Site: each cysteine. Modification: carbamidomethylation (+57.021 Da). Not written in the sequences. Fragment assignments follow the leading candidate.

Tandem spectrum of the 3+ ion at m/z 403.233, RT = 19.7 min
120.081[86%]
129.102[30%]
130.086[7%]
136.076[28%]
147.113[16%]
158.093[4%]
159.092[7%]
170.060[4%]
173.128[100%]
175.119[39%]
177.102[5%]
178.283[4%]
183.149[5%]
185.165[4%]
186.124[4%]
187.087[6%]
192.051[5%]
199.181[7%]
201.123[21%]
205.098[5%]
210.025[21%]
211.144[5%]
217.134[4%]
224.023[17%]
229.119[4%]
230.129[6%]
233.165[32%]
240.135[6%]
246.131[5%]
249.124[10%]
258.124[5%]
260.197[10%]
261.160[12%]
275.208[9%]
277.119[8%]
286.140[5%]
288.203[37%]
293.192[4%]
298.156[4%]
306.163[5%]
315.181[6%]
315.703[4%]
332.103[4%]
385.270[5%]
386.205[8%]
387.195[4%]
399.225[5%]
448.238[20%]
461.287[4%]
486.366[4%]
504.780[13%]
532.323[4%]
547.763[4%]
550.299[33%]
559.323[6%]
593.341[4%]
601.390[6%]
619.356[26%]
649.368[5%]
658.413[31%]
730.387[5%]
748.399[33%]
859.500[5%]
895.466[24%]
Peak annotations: y1 = 175.119; y2 = 288.203; y4 = 550.299; y5 = 649.368; y7 = 859.500; b5 = 559.323; y1-NH3 = 158.093; y3-NH3 = 386.205; imm F = 120.081; imm Y = 136.076
Candidate: YGKPLVFDLR
Confidence in the match: 99%
Alternatives: none
Modified residues: none
Explained intensity: 29%
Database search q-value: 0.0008
Protein: IQ motif and ankyrin repeat domain-containing protein 1 (Iqank1, Q3TYL0)
Residues: 473-482
Measured neutral mass: 1206.677 Da
Order taken from the database: Y1-K3, P4-L5, F7-D8

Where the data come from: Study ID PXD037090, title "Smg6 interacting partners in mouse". The biological source of the sample is Mus musculus. Experimental condition: material: chromatoid body from testis; genotype: control (Smg6 floxed, Ngn3-Cre negative); extract: DDX4 immunoprecipitation (chromatoid body isolation). Protein digestion was performed with trypsin. The instrument in this experiment was LTQ Orbitrap Elite; ions were fragmented by HCD.